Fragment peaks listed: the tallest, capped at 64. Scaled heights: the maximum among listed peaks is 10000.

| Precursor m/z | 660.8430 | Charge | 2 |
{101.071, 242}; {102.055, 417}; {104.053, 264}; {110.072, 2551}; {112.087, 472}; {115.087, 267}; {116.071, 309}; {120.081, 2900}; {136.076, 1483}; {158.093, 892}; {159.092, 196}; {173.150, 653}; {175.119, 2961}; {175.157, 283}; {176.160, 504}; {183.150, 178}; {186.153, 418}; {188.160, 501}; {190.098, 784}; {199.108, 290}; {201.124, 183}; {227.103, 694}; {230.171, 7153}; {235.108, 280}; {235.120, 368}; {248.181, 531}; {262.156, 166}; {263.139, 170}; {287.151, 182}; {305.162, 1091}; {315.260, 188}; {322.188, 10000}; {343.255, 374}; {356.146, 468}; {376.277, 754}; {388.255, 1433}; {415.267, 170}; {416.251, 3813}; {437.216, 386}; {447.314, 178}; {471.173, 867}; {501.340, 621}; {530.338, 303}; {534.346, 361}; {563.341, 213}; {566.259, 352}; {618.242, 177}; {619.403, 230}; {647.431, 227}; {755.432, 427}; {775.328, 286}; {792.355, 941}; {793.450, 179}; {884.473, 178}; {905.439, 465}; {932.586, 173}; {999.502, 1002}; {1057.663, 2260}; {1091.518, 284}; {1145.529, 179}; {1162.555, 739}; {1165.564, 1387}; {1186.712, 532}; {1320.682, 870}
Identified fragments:
102.055: E immonium
112.087: R-NH3 immonium
120.081: F immonium
158.093: y1-NH3
159.092: W immonium
175.119: y1
199.108: int. PE-CO
227.103: int. PE
230.171: intact tag
305.162: y2-NH3
322.188: y2
356.146: int. PEE
388.255: a1
416.251: b1
437.216: y3
471.173: int. PEED
501.340: a2
566.259: y4
618.242: int. PEEDF
755.432: b4
775.328: y6-NH3
792.355: y6
884.473: b5
905.439: y7
999.502: b6
1320.682: prec
Peptide: [+229.1629]-WLPEEDFR
Certainty: 0.99
Mods: a TMT 6/10/11-plex tag on the N-terminus; Mass error: +0.1 ppm; Bonds covered: 6 of 7; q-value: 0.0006; From protein: RNA-binding protein 12B (RBM12B, Q8IXT5); Location: 661-668

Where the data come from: The specimen is from Homo sapiens. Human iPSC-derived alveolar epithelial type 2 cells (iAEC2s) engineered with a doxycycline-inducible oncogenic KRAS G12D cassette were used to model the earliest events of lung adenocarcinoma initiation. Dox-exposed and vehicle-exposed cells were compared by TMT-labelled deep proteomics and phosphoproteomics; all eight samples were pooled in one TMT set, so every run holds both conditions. Recorded for this sample: strain: iPSC line with NKX2-1 GFP and SFTPC tdTomato reporters; material: iPSC-derived alveolar epithelial type 2 cells; genotype: doxycycline-inducible KRAS G12D in AAVS1; extract: whole proteome; tmt mix: doxycycline vs vehicle. The peptides result from digestion with trypsin. Instrument = Q Exactive HF-X. Peaks come from MaxQuant's processed lists, in which most multiply charged fragments are given as 1+.